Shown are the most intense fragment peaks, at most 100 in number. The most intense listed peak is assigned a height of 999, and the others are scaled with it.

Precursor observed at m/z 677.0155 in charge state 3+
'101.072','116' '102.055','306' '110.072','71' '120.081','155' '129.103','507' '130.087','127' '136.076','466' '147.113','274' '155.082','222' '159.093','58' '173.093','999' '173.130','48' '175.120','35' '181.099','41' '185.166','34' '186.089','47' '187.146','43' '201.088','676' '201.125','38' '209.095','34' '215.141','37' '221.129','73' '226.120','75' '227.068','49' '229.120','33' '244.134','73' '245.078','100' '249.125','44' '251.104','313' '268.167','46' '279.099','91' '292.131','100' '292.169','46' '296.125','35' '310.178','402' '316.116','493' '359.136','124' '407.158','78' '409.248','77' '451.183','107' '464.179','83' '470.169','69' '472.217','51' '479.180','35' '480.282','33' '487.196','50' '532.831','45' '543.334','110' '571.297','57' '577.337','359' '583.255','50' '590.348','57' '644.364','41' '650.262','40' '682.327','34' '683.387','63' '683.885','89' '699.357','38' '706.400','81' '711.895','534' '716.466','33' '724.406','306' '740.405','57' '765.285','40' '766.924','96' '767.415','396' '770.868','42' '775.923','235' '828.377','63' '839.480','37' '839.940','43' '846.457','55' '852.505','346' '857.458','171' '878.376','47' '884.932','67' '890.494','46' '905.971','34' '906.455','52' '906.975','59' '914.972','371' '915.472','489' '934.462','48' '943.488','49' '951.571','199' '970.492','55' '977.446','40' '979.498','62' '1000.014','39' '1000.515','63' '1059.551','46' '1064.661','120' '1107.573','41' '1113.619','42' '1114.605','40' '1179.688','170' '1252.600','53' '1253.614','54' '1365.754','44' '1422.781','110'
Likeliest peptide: AEDYQGWDLVKFPAVYK, 99%
Modifications: none | Chemical formula: C97H137N21O27 | Calculated mass: 2027.9993 Da | Precursor error: +12.5 ppm | Intensity explained: 80% | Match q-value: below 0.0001 | Protein: Alcohol dehydrogenase, iron-containing (DVU_0353, Q72F61) | Protein's organism: Nitratidesulfovibrio vulgaris | Neutral mass: 2028.025 Da
Fragment ions: imm Q at 101.07 | imm E at 102.06 | imm F at 120.08 | y1-H2O at 129.10 | y1-NH3 at 130.09 | imm Y at 136.08 | y1 at 147.11 | imm W at 159.09 | a2 at 173.09 | internal QG at 186.09 | b2 at 201.09 | internal DL-CO at 201.13 | internal ED-H2O at 227.07 | internal DL at 229.12 | internal ED at 245.08 | internal DY-CO at 251.10 | internal PAV at 268.17 | internal DY at 279.10 | internal YQ at 292.13 | y2-H2O at 292.17 | y2 at 310.18 | b3 at 316.12 | internal GWD at 359.14 | internal DYQ at 407.16 | y3 at 409.25 | a4 at 451.18 | internal DYQG at 464.18 | b4 at 479.18 | y4 at 480.28 | internal QGWD at 487.20 | y9^2 at 532.83 | y5 at 577.34 | y10^2 at 590.35 | y11^2 at 683.39 | y11^2 iso1 at 683.89 | y12^2 at 711.90 | y6 at 724.41 | y13-H2O^2 at 766.92 | y13-NH3^2 at 767.42 | y13^2 at 775.92 | y7 at 852.51 | y14^2 at 857.46 | y15-H2O^2 at 905.97 | y15-NH3^2 at 906.46 | y15^2 at 914.97 | y15^2 iso1 at 915.47 | y8 at 951.57 | y16-H2O^2 at 970.49 | y16^2 at 979.50 | y9 at 1064.66 | y10 at 1179.69 | y11 at 1365.75 | y12 at 1422.78

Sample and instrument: The study's record names Nitratidesulfovibrio vulgaris str. Hildenborough and Methanococcus maripaludis S2. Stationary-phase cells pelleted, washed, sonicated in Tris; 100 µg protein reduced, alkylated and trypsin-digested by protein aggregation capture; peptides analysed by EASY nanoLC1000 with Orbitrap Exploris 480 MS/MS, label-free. Conditions of this sample: material: whole cells; medium: CCMA medium, anaerobic, 37 °C; time: stationary phase. Digestion protease: trypsin. Acquired on Orbitrap Exploris 480 with HCD.